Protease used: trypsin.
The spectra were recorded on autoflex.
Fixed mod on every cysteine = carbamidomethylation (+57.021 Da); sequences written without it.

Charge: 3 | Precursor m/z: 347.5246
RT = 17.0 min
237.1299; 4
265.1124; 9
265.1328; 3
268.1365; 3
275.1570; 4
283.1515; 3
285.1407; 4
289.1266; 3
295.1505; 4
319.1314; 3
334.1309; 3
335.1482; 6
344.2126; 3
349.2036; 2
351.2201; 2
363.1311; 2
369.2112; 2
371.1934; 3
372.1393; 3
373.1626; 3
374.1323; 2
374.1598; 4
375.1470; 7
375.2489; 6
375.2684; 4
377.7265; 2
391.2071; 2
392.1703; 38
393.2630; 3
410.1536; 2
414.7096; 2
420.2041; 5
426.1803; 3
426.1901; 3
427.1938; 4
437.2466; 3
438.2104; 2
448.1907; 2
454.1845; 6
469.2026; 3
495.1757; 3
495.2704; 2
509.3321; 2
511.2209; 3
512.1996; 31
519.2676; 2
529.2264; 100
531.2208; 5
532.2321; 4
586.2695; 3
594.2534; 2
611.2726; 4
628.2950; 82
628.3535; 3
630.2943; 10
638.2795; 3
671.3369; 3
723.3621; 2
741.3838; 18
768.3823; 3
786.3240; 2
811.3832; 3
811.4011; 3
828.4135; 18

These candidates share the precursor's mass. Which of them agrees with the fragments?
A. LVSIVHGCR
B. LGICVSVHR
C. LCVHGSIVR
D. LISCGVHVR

A = LVSIVHGCR.

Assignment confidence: 99%
Matched peaks:
335.1482 y2
371.1934 y6++
374.1598 y3-H2O
375.1470 y3-NH3
392.1703 y3
414.7096 y7++
437.2466 internal SIVH
454.1845 internal VHGC
511.2209 y4-H2O
512.1996 y4-NH3
529.2264 y4
611.2726 y5-NH3
628.2950 y5
741.3838 y6
811.3832 y7-NH3
828.4135 y7